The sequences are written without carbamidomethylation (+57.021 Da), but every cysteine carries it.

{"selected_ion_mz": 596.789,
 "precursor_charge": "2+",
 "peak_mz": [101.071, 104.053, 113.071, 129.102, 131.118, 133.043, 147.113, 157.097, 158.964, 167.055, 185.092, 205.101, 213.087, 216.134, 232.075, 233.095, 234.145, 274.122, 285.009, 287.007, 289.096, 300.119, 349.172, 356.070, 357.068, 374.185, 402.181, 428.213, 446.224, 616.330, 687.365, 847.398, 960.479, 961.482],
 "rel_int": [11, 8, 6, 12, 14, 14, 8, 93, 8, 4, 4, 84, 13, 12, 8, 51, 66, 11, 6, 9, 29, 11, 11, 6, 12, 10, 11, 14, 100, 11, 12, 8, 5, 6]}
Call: TMLCAGIPDSK
How sure: near certain
Not ruled out: none in contention
Modifications: only the fixed ones
Elemental formula: C49H85N13O17S2
Explained intensity: 74%
Organism: Rattus norvegicus
Identified fragments: 104.053 -> immonium M; 129.102 -> y1-H2O; 133.043 -> immonium C(cam); 147.113 -> y1; 185.092 -> internal-PD-CO; 205.101 -> a2; 213.087 -> internal-PD; 216.134 -> y2-H2O; 232.075 -> internal-CA; 233.095 -> b2; 234.145 -> y2; 274.122 -> internal-LC; 289.096 -> internal-CAG; 300.119 -> internal-PDS; 349.172 -> y3; 402.181 -> internal-LCAG; 428.213 -> y4-H2O; 446.224 -> y4; 616.330 -> y6; 687.365 -> y7; 847.398 -> y8; 960.479 -> y9; 961.482 -> y9 iso1

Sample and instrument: Source species: Rattus norvegicus. Sample conditions: method: nanoLC-MS/MS, data-dependent acquisition, label-free. Enzyme: trypsin.